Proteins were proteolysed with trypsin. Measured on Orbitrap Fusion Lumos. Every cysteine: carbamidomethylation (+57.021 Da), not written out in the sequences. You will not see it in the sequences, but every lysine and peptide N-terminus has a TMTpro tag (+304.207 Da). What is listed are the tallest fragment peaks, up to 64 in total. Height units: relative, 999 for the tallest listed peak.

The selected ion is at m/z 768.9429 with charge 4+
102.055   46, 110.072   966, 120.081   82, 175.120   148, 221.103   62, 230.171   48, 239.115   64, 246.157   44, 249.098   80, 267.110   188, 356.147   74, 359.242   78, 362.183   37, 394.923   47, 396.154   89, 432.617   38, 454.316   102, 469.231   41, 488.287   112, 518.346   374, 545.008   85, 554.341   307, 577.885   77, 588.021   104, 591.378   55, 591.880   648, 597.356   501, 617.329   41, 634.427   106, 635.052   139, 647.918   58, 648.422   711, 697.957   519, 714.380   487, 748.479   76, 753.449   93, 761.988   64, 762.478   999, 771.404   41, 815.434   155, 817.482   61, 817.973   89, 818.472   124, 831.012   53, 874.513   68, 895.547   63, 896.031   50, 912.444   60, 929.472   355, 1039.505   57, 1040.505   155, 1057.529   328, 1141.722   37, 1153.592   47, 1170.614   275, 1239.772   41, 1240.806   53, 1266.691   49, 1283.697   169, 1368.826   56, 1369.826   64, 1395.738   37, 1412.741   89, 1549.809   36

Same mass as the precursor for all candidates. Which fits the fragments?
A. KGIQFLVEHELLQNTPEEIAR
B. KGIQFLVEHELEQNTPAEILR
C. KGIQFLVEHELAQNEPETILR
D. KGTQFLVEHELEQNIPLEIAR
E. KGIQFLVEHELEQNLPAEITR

Answer: A

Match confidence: high
Marked peaks: 175.120 = y1 | 246.157 = y2 | 359.242 = y3 | 488.287 = y4 | 617.329 = y5 | 714.380 = y6 | 815.434 = y7 | 929.472 = y8 | 1057.529 = y9 | 1170.614 = y10 | 1283.697 = y11 | 1412.741 = y12 | 1549.809 = y13 | 454.316 = b3++ | 518.346 = b4++ | 591.880 = b5++ | 648.422 = b6++ | 697.957 = b7++ | 762.478 = b8++ | 831.012 = b9++ | 554.341 = b9+++ | 597.356 = b10+++ | 635.052 = b11+++ | 753.449 = b14+++ | 912.444 = y8-NH3 | 1040.505 = y9-NH3 | 1153.592 = y10-NH3 | 239.115 = int EH-CO | 249.098 = int EH-H2O | 267.110 = int EH | 356.147 = int PEE | 396.154 = int EHE | 469.231 = int PEEI | 102.055 = imm(E) | 110.072 = imm(H) | 120.081 = imm(F)